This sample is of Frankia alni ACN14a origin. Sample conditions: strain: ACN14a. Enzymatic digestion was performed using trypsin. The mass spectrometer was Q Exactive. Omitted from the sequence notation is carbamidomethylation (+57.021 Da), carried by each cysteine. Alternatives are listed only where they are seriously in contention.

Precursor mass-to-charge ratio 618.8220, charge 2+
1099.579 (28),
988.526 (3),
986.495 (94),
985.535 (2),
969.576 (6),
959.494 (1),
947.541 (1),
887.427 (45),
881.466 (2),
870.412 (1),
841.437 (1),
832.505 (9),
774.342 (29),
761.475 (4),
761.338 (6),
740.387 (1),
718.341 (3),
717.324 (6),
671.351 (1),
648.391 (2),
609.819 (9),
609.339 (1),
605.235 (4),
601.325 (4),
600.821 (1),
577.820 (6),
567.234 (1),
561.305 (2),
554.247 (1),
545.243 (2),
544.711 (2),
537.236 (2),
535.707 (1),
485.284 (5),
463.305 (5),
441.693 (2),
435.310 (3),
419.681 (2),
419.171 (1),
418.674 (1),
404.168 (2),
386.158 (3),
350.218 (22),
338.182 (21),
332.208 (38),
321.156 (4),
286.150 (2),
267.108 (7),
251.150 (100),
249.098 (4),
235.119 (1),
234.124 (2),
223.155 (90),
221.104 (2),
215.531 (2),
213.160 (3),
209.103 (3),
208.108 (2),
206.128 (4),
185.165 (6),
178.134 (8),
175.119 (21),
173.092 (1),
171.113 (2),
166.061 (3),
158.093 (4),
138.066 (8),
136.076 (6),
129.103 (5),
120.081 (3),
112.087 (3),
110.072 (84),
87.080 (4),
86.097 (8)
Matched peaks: 175.12 -> y1; 338.18 -> y2; 717.32 -> y5; 774.34 -> y6; 887.43 -> y7; 986.50 -> y8; 1099.58 -> y9; 251.15 -> b2; 350.22 -> b3; 463.31 -> b4; 158.09 -> y1-NH3; 321.16 -> y2-NH3; 537.24 -> y4-NH3; 332.21 -> b3-H2O; 223.16 -> a2; 435.31 -> a4; 609.82 -> precursor-H2O^2+; 171.11 -> int. IG; 185.17 -> int. LV-CO; 213.16 -> int. LV; 86.10 -> immonium L/I; 110.07 -> immonium H; 112.09 -> immonium R-NH3; 136.08 -> immonium Y
Candidate sequences:
1) HLVIGYSEYR: 0.99
Explained intensity: 81%
Backbone bonds with an ion: 7 of 9
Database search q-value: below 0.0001
Order taken from the database: Y6-E8